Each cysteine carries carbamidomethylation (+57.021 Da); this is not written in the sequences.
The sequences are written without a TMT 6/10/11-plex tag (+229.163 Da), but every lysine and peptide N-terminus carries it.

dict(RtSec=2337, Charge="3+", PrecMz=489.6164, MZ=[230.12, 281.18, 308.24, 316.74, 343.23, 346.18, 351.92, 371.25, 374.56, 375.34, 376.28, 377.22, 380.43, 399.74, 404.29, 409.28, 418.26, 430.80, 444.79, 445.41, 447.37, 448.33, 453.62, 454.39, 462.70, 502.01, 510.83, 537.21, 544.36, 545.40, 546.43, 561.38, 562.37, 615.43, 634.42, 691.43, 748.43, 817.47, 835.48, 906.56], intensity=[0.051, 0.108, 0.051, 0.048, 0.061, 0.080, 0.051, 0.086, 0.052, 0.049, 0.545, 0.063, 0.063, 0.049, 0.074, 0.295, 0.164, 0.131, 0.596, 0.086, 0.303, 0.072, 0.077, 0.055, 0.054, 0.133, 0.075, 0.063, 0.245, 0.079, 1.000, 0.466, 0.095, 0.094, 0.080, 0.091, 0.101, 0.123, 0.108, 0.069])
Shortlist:
1. IQYGGSANAK | 0.99
PTMs: only the fixed ones; Calculated mass: 1465.8295 Da; Error: -1.4 ppm; Explained intensity: 82%; Bonds covered: 8 of 9; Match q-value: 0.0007; Source protein: Triosephosphate isomerase (PCAL00307_LOCUS16096, A0A6S8WJ51); Species: Pelagomonas calceolata; Neutral mass: 1465.827 Da
Assigned peaks:
mz,ion
281.18,y3++
316.74,y4++
343.23,b1
376.28,y1
377.22,y1 13C
409.28,b6-H2O++
418.26,b6++
444.79,b7-H2O++
447.37,y2
448.33,y2 13C
502.01,b8-H2O++
510.83,b8++
544.36,y3-NH3
545.40,y3-NH3 13C
546.43,b9++
561.38,y3
562.37,y3 13C
615.43,y4-NH3
634.42,b3
691.43,b4
748.43,b5
817.47,b6-H2O
835.48,b6
906.56,b7

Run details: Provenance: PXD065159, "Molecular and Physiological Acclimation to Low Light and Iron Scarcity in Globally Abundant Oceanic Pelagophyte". Organism of origin: Pelagomonas calceolata. The study examines how the marine pelagophyte Pelagomonas calceolata acclimates to combined iron and light limitation. Cultures grown at high or low light and iron replete, deplete, or iron-resupplied were sampled at day and night for TMT-labelled proteomics, pooled into five TMT 10-plex sets with internal reference channels and fractionated by high-pH chromatography. Experimental condition: strain: CCMP1756; material: cells; medium: Aquil synthetic seawater; mixed conditions: iron replete, deplete and resupply at high and low light, day and night, plus pooled reference; fraction: 3. Peptides were produced with trypsin as the protease. Instrument: LTQ Orbitrap Velos (fragmentation by CID). Fragments were measured at unit resolution, so match them within 0.5 m/z.